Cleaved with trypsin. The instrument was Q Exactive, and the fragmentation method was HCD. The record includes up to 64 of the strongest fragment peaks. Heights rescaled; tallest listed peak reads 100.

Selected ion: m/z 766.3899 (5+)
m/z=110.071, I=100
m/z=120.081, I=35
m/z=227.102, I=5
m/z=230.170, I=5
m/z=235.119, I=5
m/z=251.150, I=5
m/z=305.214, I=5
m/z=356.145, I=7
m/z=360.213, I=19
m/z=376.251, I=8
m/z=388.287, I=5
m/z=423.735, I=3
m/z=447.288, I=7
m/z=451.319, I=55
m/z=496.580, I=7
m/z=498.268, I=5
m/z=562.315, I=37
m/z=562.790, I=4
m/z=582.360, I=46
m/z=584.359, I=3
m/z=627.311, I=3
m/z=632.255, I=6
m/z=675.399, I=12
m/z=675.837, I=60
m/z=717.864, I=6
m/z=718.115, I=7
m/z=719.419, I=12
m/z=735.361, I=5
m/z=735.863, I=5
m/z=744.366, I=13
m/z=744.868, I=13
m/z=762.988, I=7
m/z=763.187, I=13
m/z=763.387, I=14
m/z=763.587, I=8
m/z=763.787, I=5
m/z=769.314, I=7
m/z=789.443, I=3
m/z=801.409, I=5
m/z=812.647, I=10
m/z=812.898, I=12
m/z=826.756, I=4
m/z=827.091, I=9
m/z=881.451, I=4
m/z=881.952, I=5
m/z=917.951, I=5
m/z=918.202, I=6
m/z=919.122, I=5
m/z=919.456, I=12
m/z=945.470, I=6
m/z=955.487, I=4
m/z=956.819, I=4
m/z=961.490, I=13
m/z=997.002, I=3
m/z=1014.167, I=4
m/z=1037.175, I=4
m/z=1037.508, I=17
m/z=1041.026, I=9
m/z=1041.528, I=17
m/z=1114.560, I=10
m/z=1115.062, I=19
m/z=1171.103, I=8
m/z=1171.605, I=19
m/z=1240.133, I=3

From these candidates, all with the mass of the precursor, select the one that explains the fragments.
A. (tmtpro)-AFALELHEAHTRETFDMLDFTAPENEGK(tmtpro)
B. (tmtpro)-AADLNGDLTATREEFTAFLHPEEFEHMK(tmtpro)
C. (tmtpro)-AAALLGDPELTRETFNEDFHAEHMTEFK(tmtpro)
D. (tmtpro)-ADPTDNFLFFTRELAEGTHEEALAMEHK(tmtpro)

Option B, (tmtpro)-AADLNGDLTATREEFTAFLHPEEFEHMK(tmtpro).

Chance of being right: 99%
Interpreted peaks:
110.071  imm(H)
120.081  imm(F)
227.102  internal-PE
235.119  internal-HP
251.150  internal-LH
305.214  whole tag
356.145  internal-PEE
360.213  y3 2+
376.251  b1
447.288  b2
451.319  y1
496.580  y9 3+
498.268  y5 2+
562.315  b3
562.790  y6 2+
582.360  y2
627.311  y7 2+
632.255  internal-PEEFE
675.399  b4
675.837  y8 2+
719.419  y3
735.361  y9-H2O 2+
735.863  y9-H2O 2+ M+1
744.366  y9 2+
744.868  y9 2+ M+1
762.988  precursor-NH3 5+
763.187  precursor-NH3 5+ M+1
763.387  precursor-NH3 5+ M+2
763.587  precursor-NH3 5+ M+3
769.314  internal-PEEFEH
789.443  b5
826.756  b20 3+
827.091  b20 3+ M+1
881.451  b14 2+
881.952  b14 2+ M+1
961.490  b7
997.002  b16-NH3 2+
1037.175  b25 3+
1041.026  b17 2+
1041.528  b17 2+ M+1
1114.560  b18 2+
1115.062  b18 2+ M+1
1171.103  b19 2+
1171.605  b19 2+ M+1